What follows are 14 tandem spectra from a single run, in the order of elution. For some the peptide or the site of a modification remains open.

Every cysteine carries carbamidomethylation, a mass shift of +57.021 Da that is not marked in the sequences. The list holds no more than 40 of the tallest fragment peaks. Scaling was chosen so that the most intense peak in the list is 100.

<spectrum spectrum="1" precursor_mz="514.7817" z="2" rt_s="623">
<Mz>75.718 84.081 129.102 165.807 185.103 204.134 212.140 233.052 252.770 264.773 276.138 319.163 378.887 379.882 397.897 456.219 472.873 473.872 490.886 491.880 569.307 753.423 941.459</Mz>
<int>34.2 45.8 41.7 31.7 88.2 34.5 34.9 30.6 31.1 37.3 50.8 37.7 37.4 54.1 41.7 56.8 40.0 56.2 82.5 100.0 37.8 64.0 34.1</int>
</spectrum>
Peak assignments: y2 +GK (204.134), y3 +D (319.163), y4 +H (456.219), y5 +I (569.307), y7 +AI (753.423), b2 +M(+15.99)K (276.138), y1-H2O (129.102), b2-CH4SO (212.140), imm. K-NH3 (84.081)
Peptide candidates:
  M(+15.99)KAIIHDGK | almost certain

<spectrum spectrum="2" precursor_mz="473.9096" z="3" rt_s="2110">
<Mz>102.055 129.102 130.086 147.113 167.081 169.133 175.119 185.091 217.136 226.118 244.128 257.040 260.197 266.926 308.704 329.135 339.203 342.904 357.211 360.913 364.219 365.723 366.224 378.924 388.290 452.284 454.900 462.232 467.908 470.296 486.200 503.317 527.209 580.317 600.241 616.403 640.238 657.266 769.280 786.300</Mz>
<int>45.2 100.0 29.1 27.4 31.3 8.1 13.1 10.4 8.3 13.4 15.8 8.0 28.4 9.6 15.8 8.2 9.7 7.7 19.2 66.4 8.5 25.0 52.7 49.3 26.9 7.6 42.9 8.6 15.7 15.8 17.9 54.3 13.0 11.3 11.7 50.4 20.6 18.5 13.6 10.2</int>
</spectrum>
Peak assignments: y1 +K (147.113), y2 +L (260.197), y3 +K (388.290), y4 +D (503.317), y5 +L (616.403), y5 2+ (308.704), y10 2+ (580.317), y1-H2O (129.102), y1-NH3 (130.086), y6-H2O 2+ (364.219), b4-H2O (486.200), b5-H2O (600.241), b6-H2O (657.266), b6-H2O 2+ (329.135), b7-H2O (786.300), a1 (102.055), parent-H2O 3+ (467.908), internal-LDK (357.211), internal-LDKL (470.296)
Peptide candidates:
  EMKDNGELDKLK | almost certain

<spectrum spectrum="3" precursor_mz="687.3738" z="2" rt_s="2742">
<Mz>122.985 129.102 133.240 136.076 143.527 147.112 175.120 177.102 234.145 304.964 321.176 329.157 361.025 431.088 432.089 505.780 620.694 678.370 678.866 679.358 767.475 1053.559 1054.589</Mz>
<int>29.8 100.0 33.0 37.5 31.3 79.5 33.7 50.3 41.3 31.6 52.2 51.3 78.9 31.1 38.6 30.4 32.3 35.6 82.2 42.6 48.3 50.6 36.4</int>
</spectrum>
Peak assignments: y1 +K (147.112), y2 +S (234.145), y3 +S (321.176), b3 +RGD (329.157), b7 (767.475), b10 +NGD (1053.559), y1-H2O (129.102), parent-H2O 2+ (678.370)
Peptide candidates:
  RGDIVIINGDSSK | highly likely

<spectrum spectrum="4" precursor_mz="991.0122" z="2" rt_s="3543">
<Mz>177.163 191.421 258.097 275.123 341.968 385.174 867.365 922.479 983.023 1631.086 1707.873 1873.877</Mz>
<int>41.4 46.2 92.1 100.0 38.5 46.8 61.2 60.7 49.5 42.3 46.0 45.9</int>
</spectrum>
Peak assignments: y16 2+ (922.479), b2 +HH (275.123), b7 (867.365), b3-H2O (385.174)
Peptide candidates:
  HHQSYVDGLNKAELELK | about even

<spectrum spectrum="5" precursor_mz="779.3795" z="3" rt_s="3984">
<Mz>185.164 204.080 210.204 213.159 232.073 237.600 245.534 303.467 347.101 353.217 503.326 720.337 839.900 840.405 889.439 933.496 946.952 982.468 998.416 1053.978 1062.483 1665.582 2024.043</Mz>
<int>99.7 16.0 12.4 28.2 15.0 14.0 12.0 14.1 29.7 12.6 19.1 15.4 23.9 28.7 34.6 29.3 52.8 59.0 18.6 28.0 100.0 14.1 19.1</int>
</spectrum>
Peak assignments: y4 (503.326), y8 (933.496), y14 2+ (839.900), y15 2+ +V (889.439), y16 2+ +D (946.952), y17 2+ +A (982.468), y18 2+ +C (1062.483), b2 +VI (213.159), y18-NH3 2+ (1053.978), b9-H2O (998.416), a2 (185.164), internal-CA-CO (204.080), internal-CA (232.073), internal-CAD (347.101), y14 2+ 13C (840.405)
Peptide candidates:
  VICADVNEDQMKETAESIRK | highly likely

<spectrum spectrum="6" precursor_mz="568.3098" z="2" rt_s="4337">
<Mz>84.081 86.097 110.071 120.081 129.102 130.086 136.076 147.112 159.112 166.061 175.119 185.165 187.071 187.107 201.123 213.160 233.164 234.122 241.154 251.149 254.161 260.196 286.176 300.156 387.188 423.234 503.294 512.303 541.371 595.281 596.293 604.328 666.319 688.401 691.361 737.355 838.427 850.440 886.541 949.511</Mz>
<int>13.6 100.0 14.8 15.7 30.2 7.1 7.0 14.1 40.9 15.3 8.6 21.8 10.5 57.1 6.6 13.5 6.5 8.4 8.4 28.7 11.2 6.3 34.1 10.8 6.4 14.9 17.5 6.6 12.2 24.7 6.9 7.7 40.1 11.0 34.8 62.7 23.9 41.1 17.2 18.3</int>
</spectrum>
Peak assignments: y1 +R (175.119), y3 +TF (423.234), y5 +GD (595.281), y6 +A (666.319), y7 +A (737.355), y8 +L (850.440), y9 +V (949.511), b2 +SV (187.107), b3 +V (286.176), a2 (159.112), internal-VL-CO (185.165), internal-VL (213.160), imm. L/I (86.097), imm. F (120.081)
Peptide candidates:
  SVVLAAGDTFR | almost certain

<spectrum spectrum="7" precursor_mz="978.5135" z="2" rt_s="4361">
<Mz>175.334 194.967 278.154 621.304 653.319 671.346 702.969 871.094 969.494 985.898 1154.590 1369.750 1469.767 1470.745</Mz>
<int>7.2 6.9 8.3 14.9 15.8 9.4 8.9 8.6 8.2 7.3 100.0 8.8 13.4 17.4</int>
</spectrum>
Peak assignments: y5 (621.304), y10 (1154.590), y13 +TTI (1469.767), b7-H2O (671.346), parent-H2O 2+ (969.494)
Peptide candidates:
  LSNTATTIPVSHISSNWK | about even

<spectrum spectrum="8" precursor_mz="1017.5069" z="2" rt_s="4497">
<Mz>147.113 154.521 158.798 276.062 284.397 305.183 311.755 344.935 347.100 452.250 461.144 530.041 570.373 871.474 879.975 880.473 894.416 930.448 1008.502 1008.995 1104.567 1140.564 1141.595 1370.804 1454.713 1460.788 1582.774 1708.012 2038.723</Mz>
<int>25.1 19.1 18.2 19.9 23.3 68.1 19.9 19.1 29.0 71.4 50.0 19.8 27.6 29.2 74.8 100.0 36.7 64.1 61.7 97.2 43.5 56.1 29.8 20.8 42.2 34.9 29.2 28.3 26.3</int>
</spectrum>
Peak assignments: y1 +K (147.113), y3 +GT (305.183), y4 +F (452.250), y8 (894.416), y10 +PI (1104.567), y13 +SLR (1460.788), y16 2+ +ANI (879.975), b2 +CD (276.062), b3 +A (347.100), b4 +N (461.144), b8 (930.448), b10 +PI (1140.564), b13 +GQE (1454.713), b14 +Q (1582.774), y16-NH3 2+ (871.474), parent-H2O 2+ (1008.502), parent-NH3 2+ (1008.995), y16 2+ 13C (880.473)
Peptide candidates:
  CDANISLRPIGQEQFGTK | almost certain

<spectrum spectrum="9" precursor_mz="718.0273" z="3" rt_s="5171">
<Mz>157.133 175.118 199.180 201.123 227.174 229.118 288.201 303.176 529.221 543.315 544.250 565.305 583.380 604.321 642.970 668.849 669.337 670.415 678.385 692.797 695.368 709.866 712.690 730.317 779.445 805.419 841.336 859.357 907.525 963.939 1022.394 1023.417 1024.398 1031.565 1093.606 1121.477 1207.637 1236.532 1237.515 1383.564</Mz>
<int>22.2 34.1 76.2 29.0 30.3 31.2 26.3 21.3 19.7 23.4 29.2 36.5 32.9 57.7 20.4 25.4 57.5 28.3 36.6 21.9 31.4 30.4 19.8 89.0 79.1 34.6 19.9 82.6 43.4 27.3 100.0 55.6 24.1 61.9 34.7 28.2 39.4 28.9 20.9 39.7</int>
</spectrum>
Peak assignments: y4 (544.250), y6 +GE (730.317), y7 +E (859.357), y9 +VY (1121.477), y10 +D (1236.532), y11 +F (1383.564), b2 +LL (227.174), b5 +KEV (583.380), b6 +S (670.415), b9 +VFD (1031.565), y7-H2O (841.336), a2 (199.180)
Peptide candidates:
  LLKEVSVFDVYEGEHMEK | almost certain

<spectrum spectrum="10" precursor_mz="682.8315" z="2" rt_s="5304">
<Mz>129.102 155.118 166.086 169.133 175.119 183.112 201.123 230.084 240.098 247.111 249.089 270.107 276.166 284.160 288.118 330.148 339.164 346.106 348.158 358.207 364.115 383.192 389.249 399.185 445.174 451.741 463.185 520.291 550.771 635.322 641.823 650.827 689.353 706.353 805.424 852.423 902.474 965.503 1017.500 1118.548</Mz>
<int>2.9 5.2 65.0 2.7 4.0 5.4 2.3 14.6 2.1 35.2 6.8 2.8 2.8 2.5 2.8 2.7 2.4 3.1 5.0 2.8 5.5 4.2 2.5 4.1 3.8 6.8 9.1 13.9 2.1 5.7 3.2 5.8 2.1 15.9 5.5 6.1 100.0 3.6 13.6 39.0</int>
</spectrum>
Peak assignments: y1 +R (175.119), y2 +T (276.166), y3 +L (389.249), y4 +M (520.291), y5 +D (635.322), y6 +A (706.353), y7 +V (805.424), y8 +P (902.474), y8 2+ (451.741), y9 +D (1017.500), y10 +T (1118.548), b2 +VM(+15.99) (247.111), b3 +T (348.158), b4 +D (463.185), y10-H2O 2+ (550.771), b2-CH4SO (183.112), b3-CH4SO (284.160), b3-H2O (330.148), b4-CH4SO (399.185), b4-H2O (445.174), parent-CH4SO 2+ (650.827), internal-M(+15.99)T (249.089), internal-M(+15.99)TD-H2O (346.106), internal-M(+15.99)TD (364.115), internal-DPVA (383.192)
Peptide candidates:
  VM(+15.99)TDPVADMLTR | almost certain

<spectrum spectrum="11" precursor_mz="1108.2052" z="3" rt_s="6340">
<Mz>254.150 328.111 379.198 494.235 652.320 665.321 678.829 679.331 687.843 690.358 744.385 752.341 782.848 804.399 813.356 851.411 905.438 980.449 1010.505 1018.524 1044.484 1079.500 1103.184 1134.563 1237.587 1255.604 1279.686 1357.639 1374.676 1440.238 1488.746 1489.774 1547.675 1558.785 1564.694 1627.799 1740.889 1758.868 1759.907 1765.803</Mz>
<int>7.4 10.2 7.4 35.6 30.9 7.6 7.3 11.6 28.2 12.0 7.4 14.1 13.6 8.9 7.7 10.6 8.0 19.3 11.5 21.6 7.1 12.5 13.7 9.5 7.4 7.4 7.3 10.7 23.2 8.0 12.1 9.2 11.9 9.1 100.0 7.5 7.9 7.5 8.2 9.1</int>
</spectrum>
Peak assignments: y3 +MTK (379.198), y6 +NCV (752.341), y7 +V (851.411), y8 +E (980.449), y11 +SAV (1237.587), y14 +PDD (1564.694), y14 2+ (782.848), y19 2+ (1010.505), b4 (494.235), b6 +PV (690.358), b7 +N (804.399), b8 +T (905.438), b9 +I (1018.524), b12 2+ +NNG (652.320), b13 +A (1374.676), b13 2+ (687.843), b14 2+ +I (744.385), b15 +A (1558.785), y14-NH3 (1547.675), b13-NH3 (1357.639), b13-H2O 2+ (678.829), b13-NH3 2+ (679.331), b16-H2O (1627.799), b17-H2O (1740.889), internal-PDD (328.111)
Peptide candidates:
  HDIQPVNTINNGAIASIPDDSAVEVNCVMTK | almost certain

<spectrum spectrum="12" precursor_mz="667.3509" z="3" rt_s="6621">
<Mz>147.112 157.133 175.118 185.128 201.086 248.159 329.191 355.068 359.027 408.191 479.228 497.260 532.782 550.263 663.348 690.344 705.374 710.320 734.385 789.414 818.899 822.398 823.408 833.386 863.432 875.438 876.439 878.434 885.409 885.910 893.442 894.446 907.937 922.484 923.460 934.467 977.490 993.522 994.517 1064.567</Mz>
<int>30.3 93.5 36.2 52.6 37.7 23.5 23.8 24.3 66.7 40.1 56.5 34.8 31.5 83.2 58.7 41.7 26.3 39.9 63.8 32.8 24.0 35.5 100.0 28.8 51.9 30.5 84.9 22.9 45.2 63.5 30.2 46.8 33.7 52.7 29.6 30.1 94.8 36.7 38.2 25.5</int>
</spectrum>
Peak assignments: y1 +K (147.112), y5 (690.344), y6 +V (789.414), y7 +S (876.439), y8 +T (977.490), b7-NH3 (822.398), b8-NH3 (893.442)
Peptide candidates:
  QPEKLQDALTSVEEWVK | highly likely

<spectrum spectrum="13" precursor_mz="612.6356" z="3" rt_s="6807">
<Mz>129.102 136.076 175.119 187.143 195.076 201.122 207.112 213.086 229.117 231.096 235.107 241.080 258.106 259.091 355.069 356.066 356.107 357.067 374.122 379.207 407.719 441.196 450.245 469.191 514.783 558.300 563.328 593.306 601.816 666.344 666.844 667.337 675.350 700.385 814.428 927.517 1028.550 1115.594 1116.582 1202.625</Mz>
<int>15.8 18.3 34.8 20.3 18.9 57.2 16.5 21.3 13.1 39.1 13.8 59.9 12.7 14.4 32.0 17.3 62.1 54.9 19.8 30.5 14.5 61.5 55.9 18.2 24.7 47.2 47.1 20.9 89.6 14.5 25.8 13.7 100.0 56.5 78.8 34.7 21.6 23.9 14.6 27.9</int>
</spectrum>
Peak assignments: y1 +R (175.119), y3 +GF (379.207), y4 +A (450.245), y5 +L (563.328), y6 +H (700.385), y7 +N (814.428), y7 2+ (407.719), y8 +L (927.517), y9 +T (1028.550), y9 2+ (514.783), y10 +S (1115.594), y10 2+ (558.300), y11 +S (1202.625), y11 2+ (601.816), y12 2+ +F (675.350), b2 +EE (259.091), b3 +D (374.122), y11-NH3 2+ (593.306), y12-H2O 2+ (666.344), y12-NH3 2+ (666.844), b2-H2O (241.080), b3-H2O (356.107), b4-H2O (469.191), a2 (231.096), internal-DI-CO (201.122), internal-FS-CO (207.112), internal-DI (229.117), internal-FS (235.107)
Peptide candidates:
  EEDIFSSTLNHLAGFR | almost certain

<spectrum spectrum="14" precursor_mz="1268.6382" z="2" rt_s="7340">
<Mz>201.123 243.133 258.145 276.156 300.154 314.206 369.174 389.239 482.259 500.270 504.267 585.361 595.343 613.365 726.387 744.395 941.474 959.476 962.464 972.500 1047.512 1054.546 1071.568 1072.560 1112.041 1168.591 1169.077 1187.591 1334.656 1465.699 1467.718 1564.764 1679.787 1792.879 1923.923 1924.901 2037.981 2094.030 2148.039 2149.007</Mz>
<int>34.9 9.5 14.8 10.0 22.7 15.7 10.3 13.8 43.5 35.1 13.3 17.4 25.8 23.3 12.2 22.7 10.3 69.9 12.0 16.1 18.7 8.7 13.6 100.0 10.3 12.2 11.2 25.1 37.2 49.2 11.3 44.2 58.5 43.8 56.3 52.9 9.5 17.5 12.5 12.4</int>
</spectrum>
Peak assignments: y2 +EK (276.156), y3 +I (389.239), y4 +D (504.267), y8 (959.476), y9 +L (1072.560), y10 +D (1187.591), y11 +F (1334.656), y12 +M (1465.699), y13 +V (1564.764), y14 +D (1679.787), y15 +L (1792.879), y16 +M (1923.923), y16 2+ (962.464), y18 +GI (2094.030), y18 2+ (1047.512), y19 2+ +E (1112.041), y20 2+ +I (1168.591), b2 +SI (201.123), b3 +I (314.206), b5 +EG (500.270), b6 +I (613.365), b7 +M (744.395), b9 +LD (972.500), b10 +V (1071.568), b19 (2148.039), y2-H2O (258.145), y8-H2O (941.474), y9-H2O (1054.546), b5-H2O (482.259), b6-H2O (595.343), b7-H2O (726.387), a6 (585.361), internal-IE (243.133), internal-IEG (300.154)
Peptide candidates:
  SIIEGIMLDVMFDLPSRDDIEK | almost certain

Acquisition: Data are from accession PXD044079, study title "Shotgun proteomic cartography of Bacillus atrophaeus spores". The sample is from Bacillus atrophaeus ATCC 9372. Recorded for this sample: strain: ATCC 9372; material: spores; extract: SDS-PAGE single band, trypsin digest. The proteins were cleaved with trypsin. Instrument for these spectra: Q Exactive HF.